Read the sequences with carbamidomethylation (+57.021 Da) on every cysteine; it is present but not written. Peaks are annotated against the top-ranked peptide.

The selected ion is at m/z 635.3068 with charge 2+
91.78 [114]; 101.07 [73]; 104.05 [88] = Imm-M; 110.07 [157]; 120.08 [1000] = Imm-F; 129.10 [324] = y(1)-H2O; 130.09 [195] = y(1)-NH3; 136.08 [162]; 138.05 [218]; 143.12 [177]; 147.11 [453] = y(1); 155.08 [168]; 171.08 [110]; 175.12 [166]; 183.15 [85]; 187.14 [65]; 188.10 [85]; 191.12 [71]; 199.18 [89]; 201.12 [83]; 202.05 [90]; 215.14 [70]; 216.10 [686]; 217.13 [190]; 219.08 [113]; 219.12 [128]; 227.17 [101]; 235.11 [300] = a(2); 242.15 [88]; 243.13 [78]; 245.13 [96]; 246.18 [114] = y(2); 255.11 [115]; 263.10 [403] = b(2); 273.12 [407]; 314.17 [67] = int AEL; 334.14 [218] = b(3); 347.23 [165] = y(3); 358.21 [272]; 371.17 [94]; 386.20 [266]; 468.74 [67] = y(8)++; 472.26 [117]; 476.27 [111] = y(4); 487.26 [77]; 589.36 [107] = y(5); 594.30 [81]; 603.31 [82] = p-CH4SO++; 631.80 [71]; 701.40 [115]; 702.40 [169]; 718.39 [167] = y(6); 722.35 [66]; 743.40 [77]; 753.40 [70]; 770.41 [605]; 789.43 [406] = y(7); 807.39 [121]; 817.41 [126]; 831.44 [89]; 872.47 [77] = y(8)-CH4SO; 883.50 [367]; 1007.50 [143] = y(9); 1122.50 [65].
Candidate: FDAM[Oxidation]AELETVK
Probability: 99%
Next best: none in contention
Error: +2.5 ppm
Share of listed intensity explained: 40%
Bonds covered: 9 of 10
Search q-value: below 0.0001
Neutral mass: 1268.599 Da

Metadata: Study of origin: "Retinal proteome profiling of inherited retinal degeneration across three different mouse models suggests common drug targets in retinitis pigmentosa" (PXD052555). The biological source of the sample is Mus musculus. Frozen retinas ground in liquid nitrogen, lysed in SDC buffer, reduced with TCEP, alkylated with chloroacetamide, digested with Lys-C and trypsin, desalted on C18; label-free DDA LC-MS/MS on Q Exactive, MaxQuant/MaxLFQ quantification. Experimental condition: material: retina; genotype: wild type; health: healthy; time: postnatal day 38; setting: dark rearing to postnatal day 28, then cyclic light rearing for 9 days; sex: female. Proteins were subjected to digestion with trypsin. Fragmentation by HCD; spectra measured on Q Exactive.